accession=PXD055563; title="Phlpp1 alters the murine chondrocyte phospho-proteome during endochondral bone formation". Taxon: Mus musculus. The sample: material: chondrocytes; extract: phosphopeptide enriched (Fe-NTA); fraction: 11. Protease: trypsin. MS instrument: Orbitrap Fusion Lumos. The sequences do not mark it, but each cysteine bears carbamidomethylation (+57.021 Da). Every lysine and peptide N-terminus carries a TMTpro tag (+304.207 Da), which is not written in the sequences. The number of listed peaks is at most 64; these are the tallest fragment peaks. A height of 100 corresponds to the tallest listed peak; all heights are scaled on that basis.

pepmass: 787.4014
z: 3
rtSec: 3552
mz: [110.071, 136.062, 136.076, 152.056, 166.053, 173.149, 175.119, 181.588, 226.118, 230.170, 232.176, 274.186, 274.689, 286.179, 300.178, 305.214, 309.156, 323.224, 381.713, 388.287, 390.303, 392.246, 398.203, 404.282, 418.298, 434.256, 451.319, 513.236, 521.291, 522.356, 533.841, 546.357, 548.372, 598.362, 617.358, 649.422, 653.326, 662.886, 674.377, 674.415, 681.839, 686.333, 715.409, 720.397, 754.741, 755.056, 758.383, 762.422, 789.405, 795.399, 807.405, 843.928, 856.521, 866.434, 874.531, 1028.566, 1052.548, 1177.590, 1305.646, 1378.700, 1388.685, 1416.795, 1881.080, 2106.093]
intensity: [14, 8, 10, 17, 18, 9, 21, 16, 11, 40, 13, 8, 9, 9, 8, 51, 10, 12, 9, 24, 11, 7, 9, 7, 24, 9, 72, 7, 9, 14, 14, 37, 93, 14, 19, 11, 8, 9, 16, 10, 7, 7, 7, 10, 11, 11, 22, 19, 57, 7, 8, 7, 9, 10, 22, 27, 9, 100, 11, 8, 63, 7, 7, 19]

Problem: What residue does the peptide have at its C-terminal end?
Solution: Lysine, K.

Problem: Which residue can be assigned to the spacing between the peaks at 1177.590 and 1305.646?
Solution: gap=128.056; residue=glutamine (Q); residue mass=128.059

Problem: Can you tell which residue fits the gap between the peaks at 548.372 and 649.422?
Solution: The two peaks differ by 101.050; this matches threonine (T), residue mass 101.048.

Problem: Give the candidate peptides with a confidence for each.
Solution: {"RWDQTADQT(ph)PGATPK": 0.99}

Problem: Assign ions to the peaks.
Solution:
m/z 451.319: y1+
m/z 548.372: y2+
m/z 274.689: y2++
m/z 649.422: y3+
m/z 874.531: y6+
m/z 762.422: b3+
m/z 381.713: b3++
m/z 1177.590: b7+
m/z 1305.646: b8+
m/z 653.326: b8++
m/z 856.521: y6-H2O+
m/z 1388.685: b9-H3PO4+
m/z 807.405: b12-H3PO4++
m/z 754.741: prec-H3PO4+++
m/z 226.118: int. PGA
m/z 305.214: cleaved tag

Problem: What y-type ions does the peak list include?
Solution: y1, y2, y3 and y6.

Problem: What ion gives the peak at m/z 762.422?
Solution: m/z 762.422 is b3+: the first 3 residues (RWD), charge 1+.